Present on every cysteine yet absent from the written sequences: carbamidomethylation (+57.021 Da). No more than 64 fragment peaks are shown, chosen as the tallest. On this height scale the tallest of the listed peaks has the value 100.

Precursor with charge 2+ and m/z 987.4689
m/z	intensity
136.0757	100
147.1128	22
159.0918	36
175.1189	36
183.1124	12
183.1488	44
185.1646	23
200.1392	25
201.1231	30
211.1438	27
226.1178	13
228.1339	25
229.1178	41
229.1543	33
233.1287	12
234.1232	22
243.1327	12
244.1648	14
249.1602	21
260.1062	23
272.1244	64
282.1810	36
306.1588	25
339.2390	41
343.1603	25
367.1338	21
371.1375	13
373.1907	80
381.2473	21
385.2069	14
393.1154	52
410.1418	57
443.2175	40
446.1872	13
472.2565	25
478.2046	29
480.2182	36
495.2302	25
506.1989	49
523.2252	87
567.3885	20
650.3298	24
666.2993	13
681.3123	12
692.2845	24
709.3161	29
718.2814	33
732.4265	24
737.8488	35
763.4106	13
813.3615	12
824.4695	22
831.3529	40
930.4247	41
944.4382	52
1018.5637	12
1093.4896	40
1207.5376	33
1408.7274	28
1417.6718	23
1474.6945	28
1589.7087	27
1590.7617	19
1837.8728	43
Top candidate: [+43.0058]-DLLDGPINYVICDHMR, 0.65 / another sequence or form, 0.35
Precursor neutral mass: 1972.923 Da
Marked peaks: imm. Y at 136.08 | VIC internal at 373.19 | b2 at 272.12 | y7 at 930.42 | y3 at 443.22 | y8 at 1093.49 | y6 at 831.35 | y1 at 175.12 | y12(2+) at 737.85 | y9 at 1207.54 | y5 at 718.28 | y12 at 1474.69 | y13 at 1589.71 | y2 at 306.16 | y11 at 1417.67 | b3 at 385.21

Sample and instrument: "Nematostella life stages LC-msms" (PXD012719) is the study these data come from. The biological source of the sample is Nematostella vectensis. For digestion, trypsin was used. These are HCD spectra acquired on Q Exactive.